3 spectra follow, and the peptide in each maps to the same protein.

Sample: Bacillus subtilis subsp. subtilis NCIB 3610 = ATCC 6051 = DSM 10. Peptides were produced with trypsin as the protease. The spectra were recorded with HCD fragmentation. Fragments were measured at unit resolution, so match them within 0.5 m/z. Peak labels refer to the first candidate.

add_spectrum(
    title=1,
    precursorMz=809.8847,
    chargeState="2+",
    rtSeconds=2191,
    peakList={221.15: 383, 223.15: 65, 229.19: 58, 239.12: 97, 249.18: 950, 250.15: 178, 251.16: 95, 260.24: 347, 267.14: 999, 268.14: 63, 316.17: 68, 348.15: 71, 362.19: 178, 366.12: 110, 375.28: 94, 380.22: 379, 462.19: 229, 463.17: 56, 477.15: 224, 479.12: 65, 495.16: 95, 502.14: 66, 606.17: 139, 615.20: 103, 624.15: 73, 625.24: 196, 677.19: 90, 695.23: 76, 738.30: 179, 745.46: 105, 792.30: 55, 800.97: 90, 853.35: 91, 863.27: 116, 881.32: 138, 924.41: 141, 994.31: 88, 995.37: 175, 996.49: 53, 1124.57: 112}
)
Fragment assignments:
260.24  y2+ +IK
375.28  y3+ +D
462.19  y4+ +S
625.24  y5+ +Y
738.30  y6+ +L
853.35  y7+ +D
924.41  y8+ +A
995.37  y9+ +A
1124.57  y10+ +E
745.46  y13++ +HLD
267.14  b2+ +EH
380.22  b3+ +L
495.16  b4+ +D
624.15  b5+ +E
695.23  b6+ +A
881.32  b8+ +AD
994.31  b9+ +L
249.18  b2-H2O+
362.19  b3-H2O+
477.15  b4-H2O+
606.17  b5-H2O+
677.19  b6-H2O+
863.27  b8-H2O+
239.12  a2+
800.97  precursor-H2O++
463.17  y4+ 13C
996.49  y9+ 13C
Possible sequences:
1. EHLDEAADLYSDIK: 0.99

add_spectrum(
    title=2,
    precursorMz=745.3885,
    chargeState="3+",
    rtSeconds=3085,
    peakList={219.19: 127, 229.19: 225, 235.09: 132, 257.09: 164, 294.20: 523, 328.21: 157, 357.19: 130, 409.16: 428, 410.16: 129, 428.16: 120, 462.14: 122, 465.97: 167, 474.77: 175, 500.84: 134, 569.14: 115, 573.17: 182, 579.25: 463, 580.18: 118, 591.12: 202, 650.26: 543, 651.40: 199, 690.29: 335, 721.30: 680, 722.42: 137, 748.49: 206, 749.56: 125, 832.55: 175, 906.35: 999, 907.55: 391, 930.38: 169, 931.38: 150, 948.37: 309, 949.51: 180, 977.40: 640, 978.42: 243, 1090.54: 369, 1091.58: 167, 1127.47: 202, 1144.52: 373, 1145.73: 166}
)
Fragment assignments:
294.20  y2+ +FK
409.16  y3+ +D
579.25  y5+ +GI
650.26  y6+ +A
721.30  y7+ +A
906.35  y9+ +GQ
977.40  y10+ +A
1090.54  y11+ +I
229.19  b2+ +LD
591.12  b5+ +FSQ
690.29  b6+ +V
948.37  b9+ +GNS
474.77  b9++
1144.52  b11+ +PV
1127.47  b11-NH3+
748.49  b15-H2O++
573.17  b5-H2O+ or b11++
930.38  b9-H2O+ or y19++
410.16  y3+ 13C
580.18  y5+ 13C
651.40  y6+ 13C
722.42  y7+ 13C
907.55  y9+ 13C
949.51  b9+ 13C
978.42  y10+ 13C
1091.58  y11+ 13C
Possible sequences:
1. LDFSQVGNSPVIAGQAAGIDFK: 0.99

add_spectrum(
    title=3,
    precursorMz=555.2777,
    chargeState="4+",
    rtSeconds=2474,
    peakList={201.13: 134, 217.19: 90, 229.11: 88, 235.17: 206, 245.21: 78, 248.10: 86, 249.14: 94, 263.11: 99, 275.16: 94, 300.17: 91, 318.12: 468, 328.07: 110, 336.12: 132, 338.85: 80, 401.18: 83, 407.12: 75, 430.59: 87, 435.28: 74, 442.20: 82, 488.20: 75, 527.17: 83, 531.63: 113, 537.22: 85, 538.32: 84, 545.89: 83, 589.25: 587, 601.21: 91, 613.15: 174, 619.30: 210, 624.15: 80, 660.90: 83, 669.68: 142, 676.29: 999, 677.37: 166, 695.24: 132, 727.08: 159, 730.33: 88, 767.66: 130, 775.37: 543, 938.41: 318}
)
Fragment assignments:
275.16  y2+ +KK
488.20  y8++
531.63  y9++ +S
613.15  y10++ +Y
669.68  y11++ +L
727.08  y12++ +D
248.10  b4++
624.15  b5+ +E
695.24  b6+ +A
249.14  b2-H2O+
Possible sequences:
1. EHLDEAADLYSDIKDLDKK: 0.99

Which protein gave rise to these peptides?
Putative aliphatic sulfonates-binding protein (ssuA, P40400).

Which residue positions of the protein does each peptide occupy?
LDFSQVGNSPVIAGQAAGIDFK (84-105), EHLDEAADLYSDIK (249-262), EHLDEAADLYSDIKDLDKK (249-267).

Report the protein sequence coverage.
12% of the sequence (41 out of 332 residues).